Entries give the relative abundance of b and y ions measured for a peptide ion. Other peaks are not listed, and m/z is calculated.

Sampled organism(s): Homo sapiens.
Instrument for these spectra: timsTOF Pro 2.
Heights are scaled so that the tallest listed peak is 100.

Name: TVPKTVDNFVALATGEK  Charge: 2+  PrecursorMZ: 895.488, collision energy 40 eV
* 505.262,"23" = y5
* 527.319,"63" = b5
* 618.346,"61" = y6
* 689.383,"100" = y7
* 741.414,"52" = b7
* 788.451,"59" = y8
* 935.520,"92" = y9
* 1002.525,"45" = b9
* 1049.563,"63" = y10
* 1164.589,"92" = y11
* 1263.658,"53" = y12
* 1589.853,"60" = y15

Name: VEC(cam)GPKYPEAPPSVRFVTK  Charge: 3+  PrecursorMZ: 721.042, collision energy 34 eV
* 248.160,"25" = y2
* 389.149,"17" = b3
* 417.694,"22" = b7^2
* 446.170,"15" = b4
* 467.279,"36" = y8^2
* 515.806,"100" = y9^2
* 530.742,"11" = b9^2
* 551.324,"33" = y10^2
* 566.261,"29" = b10^2
* 614.787,"15" = b11^2
* 650.398,"18" = y5
* 664.372,"14" = y12^2
* 671.318,"13" = b6
* 745.904,"26" = y13^2
* 749.467,"15" = y6
* 834.381,"22" = b7
* 834.414,"23" = b15^2
* 836.499,"26" = y7
* 858.478,"34" = y15^2
* 886.988,"22" = y16^2
* 933.552,"58" = y8
* 957.483,"30" = b17^2
* 967.004,"12" = y17^2
* 1008.006,"24" = b18^2
* 1030.604,"16" = y9
* 1031.525,"31" = y18^2
* 1060.477,"28" = b9
* 1101.641,"26" = y10
* 1131.514,"23" = b10
* 1228.567,"2" = b11
* 1327.737,"10" = y12

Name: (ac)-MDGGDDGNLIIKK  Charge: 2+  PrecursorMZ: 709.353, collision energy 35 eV
* 275.208,"38" = y2
* 289.085,"53" = b2
* 388.292,"28" = y3
* 403.128,"41" = b4
* 501.376,"41" = y4
* 518.155,"46" = b5
* 614.460,"58" = y5
* 690.204,"40" = b7
* 728.503,"79" = y6
* 785.524,"100" = y7
* 804.246,"23" = b8
* 900.551,"19" = y8
* 917.331,"33" = b9
* 1015.578,"38" = y9
* 1030.415,"15" = b10
* 1072.600,"54" = y10
* 1129.621,"37" = y11
* 1143.499,"35" = b11
* 1244.648,"24" = y12

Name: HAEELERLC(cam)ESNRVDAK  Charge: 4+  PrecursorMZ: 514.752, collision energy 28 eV
* 218.150,"72" = y2
* 333.177,"57" = y3
* 338.146,"58" = b3
* 351.698,"61" = y6^2
* 395.214,"56" = y7^2
* 432.245,"71" = y4
* 433.212,"80" = b7^2
* 459.736,"61" = y8^2
* 467.188,"100" = b4
* 489.754,"85" = b8^2
* 569.769,"90" = b9^2
* 580.273,"49" = b5
* 596.293,"52" = y10^2
* 634.290,"62" = b10^2
* 677.806,"99" = b11^2
* 702.389,"31" = y6
* 709.315,"79" = b6
* 734.828,"53" = b12^2
* 738.865,"74" = y12^2
* 789.421,"54" = y7
* 795.407,"69" = y13^2
* 859.928,"24" = y14^2
* 865.416,"50" = b7
* 918.464,"20" = y8
* 919.926,"51" = b15^2
* 924.449,"68" = y15^2
* 978.500,"30" = b8
* 1078.495,"31" = y9

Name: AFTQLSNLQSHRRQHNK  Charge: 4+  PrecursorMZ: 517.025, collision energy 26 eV
* 261.156,"44" = y2
* 488.271,"76" = y7^2
* 531.787,"66" = y8^2
* 561.303,"64" = b5
* 595.816,"43" = y9^2
* 648.335,"5" = b6
* 652.358,"51" = y10^2
* 682.374,"29" = y5
* 752.896,"96" = y12^2
* 809.438,"98" = y13^2
* 873.467,"100" = y14^2

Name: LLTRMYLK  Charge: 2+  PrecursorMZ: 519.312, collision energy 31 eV
* 260.197,"18" = y2
* 328.223,"24" = b3
* 484.324,"18" = b4
* 554.301,"19" = y4
* 615.365,"100" = b5
* 710.402,"17" = y5
* 778.428,"69" = b6
* 811.449,"25" = y6
* 891.512,"73" = b7
* 924.534,"39" = y7

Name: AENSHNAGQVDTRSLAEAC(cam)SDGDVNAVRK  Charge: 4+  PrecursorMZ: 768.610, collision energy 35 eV
* 402.282,"61" = y3
* 429.743,"95" = y8^2
* 587.362,"78" = y5
* 610.788,"47" = y11^2
* 653.264,"38" = b6
* 690.816,"92" = b13^2
* 790.874,"100" = b15^2
* 801.458,"46" = y7
* 826.393,"77" = b16^2
* 858.479,"39" = y8
* 890.914,"78" = b17^2
* 926.433,"34" = b18^2
* 973.506,"58" = y9
* 1060.538,"42" = y10
* 1123.476,"95" = b11

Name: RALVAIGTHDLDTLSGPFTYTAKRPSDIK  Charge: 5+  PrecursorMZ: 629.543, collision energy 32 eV
* 260.197,"33" = y2
* 511.335,"15" = b5
* 517.791,"39" = b10^2
* 574.333,"30" = b11^2
* 589.830,"41" = y10^2
* 624.419,"27" = b6
* 631.846,"44" = b12^2
* 640.354,"30" = y11^2
* 682.370,"98" = b13^2
* 713.888,"100" = y12^2
* 738.912,"22" = b14^2
* 762.414,"51" = y13^2
* 782.428,"35" = b15^2
* 782.488,"56" = b8
* 790.925,"65" = y14^2
* 810.939,"23" = b16^2
* 834.441,"38" = y15^2
* 843.505,"31" = y7
* 890.983,"21" = y16^2
* 914.542,"20" = y8
* 1015.589,"21" = y9
* 1178.653,"6" = y10
* 1262.685,"19" = b12
* 1426.769,"20" = y12

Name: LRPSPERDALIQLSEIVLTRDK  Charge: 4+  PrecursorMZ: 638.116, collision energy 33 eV
* 262.140,"72" = y2
* 422.766,"41" = y7^2
* 519.289,"42" = y4
* 530.803,"34" = y9^2
* 568.315,"77" = b10^2
* 624.857,"80" = b11^2
* 632.373,"87" = y5
* 688.886,"82" = b12^2
* 731.441,"28" = y6
* 745.428,"52" = b13^2
* 788.944,"61" = b14^2
* 844.525,"28" = y7
* 853.465,"100" = b15^2
* 910.007,"47" = b16^2
* 951.501,"58" = b8
* 959.541,"38" = b17^2
* 1060.600,"58" = y9

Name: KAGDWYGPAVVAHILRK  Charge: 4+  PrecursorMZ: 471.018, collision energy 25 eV
* 468.311,"7" = y8^2
* 503.830,"64" = y9^2
* 552.356,"100" = y10^2
* 558.267,"63" = b5
* 580.867,"96" = y11^2
* 666.441,"34" = y5
* 721.330,"22" = b6
* 737.478,"31" = y6
* 836.547,"97" = y7
* 935.615,"58" = y8

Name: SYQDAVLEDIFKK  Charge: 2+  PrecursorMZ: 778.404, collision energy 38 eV
* 251.103,"46" = b2
* 422.276,"51" = y3
* 494.188,"81" = b4
* 535.360,"31" = y4
* 565.225,"100" = b5
* 650.387,"22" = y5
* 664.294,"51" = b6
* 777.378,"23" = b7
* 779.430,"36" = y6
* 892.514,"34" = y7
* 906.420,"28" = b8
* 991.582,"40" = y8
* 1062.619,"30" = y9
* 1134.531,"4" = b10
* 1177.646,"28" = y10
* 1281.600,"31" = b11
* 1305.705,"28" = y11

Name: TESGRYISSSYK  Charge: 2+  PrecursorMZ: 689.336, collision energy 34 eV
* 310.176,"100" = y2
* 397.208,"58" = y3
* 484.240,"92" = y4
* 571.272,"55" = y5
* 847.420,"52" = y7
* 894.432,"58" = b8
* 981.464,"8" = b9
* 1068.496,"85" = b10

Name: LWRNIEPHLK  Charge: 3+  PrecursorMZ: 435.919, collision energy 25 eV
* 397.256,"57" = y3
* 456.272,"63" = b3
* 494.309,"60" = y4
* 523.780,"30" = b8^2
* 570.315,"41" = b4
* 596.833,"100" = y9^2
* 623.351,"42" = y5
* 736.435,"39" = y6
* 812.441,"44" = b6
* 850.478,"73" = y7

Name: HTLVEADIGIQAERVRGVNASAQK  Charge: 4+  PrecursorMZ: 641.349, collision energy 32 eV
* 239.114,"25" = b2
* 352.198,"100" = b3
* 433.241,"66" = y4
* 451.266,"48" = b4
* 504.278,"71" = y5
* 580.309,"24" = b5
* 589.314,"41" = b11^2
* 651.346,"69" = b6
* 757.413,"92" = y14^2
* 766.373,"41" = b7
* 767.405,"44" = b14^2
* 774.410,"64" = y8
* 813.955,"73" = y15^2
* 842.466,"79" = y16^2
* 899.008,"60" = y17^2
* 936.479,"55" = b9
* 956.522,"90" = y18^2
* 992.040,"64" = y19^2
* 1049.563,"99" = b10
* 1056.561,"94" = y20^2
* 1106.096,"65" = y21^2
* 1109.090,"29" = b21^2
* 1144.609,"81" = b22^2
* 1185.681,"71" = y11
* 1683.925,"6" = y16